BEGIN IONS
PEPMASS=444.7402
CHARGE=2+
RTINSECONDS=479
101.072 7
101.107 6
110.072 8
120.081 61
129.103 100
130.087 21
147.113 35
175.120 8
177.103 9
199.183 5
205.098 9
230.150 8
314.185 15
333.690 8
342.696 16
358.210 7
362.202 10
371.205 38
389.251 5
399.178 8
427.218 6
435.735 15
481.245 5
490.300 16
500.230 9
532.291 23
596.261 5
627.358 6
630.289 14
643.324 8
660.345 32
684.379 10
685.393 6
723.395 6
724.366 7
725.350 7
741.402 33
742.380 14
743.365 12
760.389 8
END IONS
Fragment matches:
y1: 147.113
y3: 389.251
y4: 490.300
y5: 627.358
y5++: 314.185
y6: 684.379
y6++: 342.696
y7: 741.402
y7++: 371.205
b2: 205.098
b4: 399.178
b5: 500.230
y1-H2O: 129.103
y1-NH3: 130.087
y6-H2O++: 333.690
y7-H2O: 723.395
y7-H2O++: 362.202
b6-H2O: 596.261
b7-H2O: 724.366
b7-NH3: 725.350
a2: 177.103
p-H2O++: 435.735
K immonium: 101.107
H immonium: 110.072
F immonium: 120.081
Best hit: FGGHTNKK
Confidence in the match: 99%
Chemical formula: C39H61N13O11; Matched intensity: 74%; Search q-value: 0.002; Neutral mass: 887.466 Da; Termini: one end was not made by the enzyme; Stretches of unproven order: N6-K7

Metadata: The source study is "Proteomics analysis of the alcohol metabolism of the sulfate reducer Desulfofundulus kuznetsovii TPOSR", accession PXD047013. Organism: Desulfofundulus sp. TPOSR. Conditions of this sample: strain: TPOSR (DSM 110707); genome: GCF_011393055.1; material: cells; treatment: lactate (20 mM) as electron donor; time: mid-exponential phase. Peptides were generated by digestion with trypsin. Peptides were fragmented with HCD and the spectra were recorded on Orbitrap Exploris 480.